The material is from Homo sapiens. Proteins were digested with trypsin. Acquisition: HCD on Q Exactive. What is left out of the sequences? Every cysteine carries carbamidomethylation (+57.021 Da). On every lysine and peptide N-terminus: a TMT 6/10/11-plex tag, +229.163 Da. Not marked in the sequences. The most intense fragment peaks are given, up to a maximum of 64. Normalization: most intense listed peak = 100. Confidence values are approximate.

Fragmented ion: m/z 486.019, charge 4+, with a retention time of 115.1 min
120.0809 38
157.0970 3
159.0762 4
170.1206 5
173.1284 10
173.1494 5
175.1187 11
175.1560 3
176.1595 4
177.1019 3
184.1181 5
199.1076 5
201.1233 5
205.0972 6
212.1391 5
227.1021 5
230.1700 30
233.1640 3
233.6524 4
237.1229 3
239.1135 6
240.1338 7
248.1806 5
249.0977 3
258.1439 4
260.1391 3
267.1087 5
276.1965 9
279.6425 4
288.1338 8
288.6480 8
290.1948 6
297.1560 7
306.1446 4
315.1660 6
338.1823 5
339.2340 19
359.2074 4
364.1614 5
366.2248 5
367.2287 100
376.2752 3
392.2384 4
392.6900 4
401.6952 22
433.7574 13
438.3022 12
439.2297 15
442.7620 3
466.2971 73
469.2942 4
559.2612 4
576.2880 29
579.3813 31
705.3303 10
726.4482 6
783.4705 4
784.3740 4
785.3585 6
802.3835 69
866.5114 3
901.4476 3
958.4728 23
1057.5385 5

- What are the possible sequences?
  HVLFGTVGVPEHTYR 99%

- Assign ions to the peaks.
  {"imm F": 120.08, "internal VG": 157.10, "internal GT": 159.08, "internal TV-28": 173.13, "y1": 175.12, "internal FG-28": 177.10, "b1^2": 184.12, "internal PE-28": 199.11, "internal TV": 201.12, "internal FG": 205.10, "internal PE": 227.10, "intact tag": 230.17, "b2^2": 233.65, "internal HT": 239.11, "internal GTV-18": 240.13, "internal EH-18": 249.10, "internal GTV": 258.14, "internal EH": 267.11, "y4-18^2": 279.64, "internal FGT-18": 288.13, "y4^2": 288.65, "b3^2": 290.19, "internal FGT": 306.14, "internal GTVG": 315.17, "y2": 338.18, "a1": 339.23, "internal PEH": 364.16, "b1": 367.23, "b5^2": 392.24, "y6-18^2": 392.69, "y6^2": 401.70, "b6-18^2": 433.76, "a2": 438.30, "y3": 439.23, "b6^2": 442.76, "b2": 466.30, "y4-17": 559.26, "y4": 576.29, "b3": 579.38, "y5": 705.33, "b4": 726.45, "b5": 783.47, "y6-18": 784.37, "y6-17": 785.36, "y6": 802.38, "b6-18": 866.51, "y7": 901.45, "y8": 958.47, "y9": 1057.54}